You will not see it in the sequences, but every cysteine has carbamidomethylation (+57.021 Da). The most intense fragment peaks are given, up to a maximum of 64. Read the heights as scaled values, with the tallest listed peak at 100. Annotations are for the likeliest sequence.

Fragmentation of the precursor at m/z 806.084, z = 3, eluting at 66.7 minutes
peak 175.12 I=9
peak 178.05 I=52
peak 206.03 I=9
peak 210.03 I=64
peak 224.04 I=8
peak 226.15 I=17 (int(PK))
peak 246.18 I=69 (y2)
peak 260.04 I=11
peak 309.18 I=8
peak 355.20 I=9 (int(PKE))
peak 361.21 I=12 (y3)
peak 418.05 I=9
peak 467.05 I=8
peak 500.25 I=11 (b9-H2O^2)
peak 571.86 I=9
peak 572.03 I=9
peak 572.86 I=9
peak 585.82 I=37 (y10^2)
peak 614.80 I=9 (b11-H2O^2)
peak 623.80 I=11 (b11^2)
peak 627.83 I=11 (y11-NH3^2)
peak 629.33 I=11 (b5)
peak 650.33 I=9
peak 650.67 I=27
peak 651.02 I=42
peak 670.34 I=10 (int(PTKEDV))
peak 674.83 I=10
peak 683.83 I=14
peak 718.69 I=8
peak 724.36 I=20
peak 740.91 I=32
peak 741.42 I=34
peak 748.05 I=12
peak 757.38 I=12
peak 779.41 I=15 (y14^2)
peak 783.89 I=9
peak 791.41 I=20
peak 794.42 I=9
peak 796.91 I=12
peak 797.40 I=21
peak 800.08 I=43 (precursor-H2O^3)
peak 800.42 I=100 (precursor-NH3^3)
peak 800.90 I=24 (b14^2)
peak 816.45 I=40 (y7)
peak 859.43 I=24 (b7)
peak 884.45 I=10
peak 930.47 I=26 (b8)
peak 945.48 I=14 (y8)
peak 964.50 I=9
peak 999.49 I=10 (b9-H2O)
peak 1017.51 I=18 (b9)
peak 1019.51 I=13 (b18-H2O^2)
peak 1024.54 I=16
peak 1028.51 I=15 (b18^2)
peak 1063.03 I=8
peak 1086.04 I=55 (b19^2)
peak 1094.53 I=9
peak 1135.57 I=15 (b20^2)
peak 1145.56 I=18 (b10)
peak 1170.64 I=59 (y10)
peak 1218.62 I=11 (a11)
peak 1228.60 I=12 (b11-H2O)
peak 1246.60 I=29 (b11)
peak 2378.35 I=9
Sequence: IRDMITEASQTPKEPTKEDVK
P(correct): 0.99
Formula: C102H174N28O37S
Matched intensity: 57%
Protein: Large ribosomal subunit protein mL62 (MRPL58, Q14197)
Position in protein: 154-174
Precursor neutral mass: 2415.230 Da

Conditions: Organisms in this study: Homo sapiens and Mus musculus. The digest was prepared with trypsin. MS instrument: Q Exactive.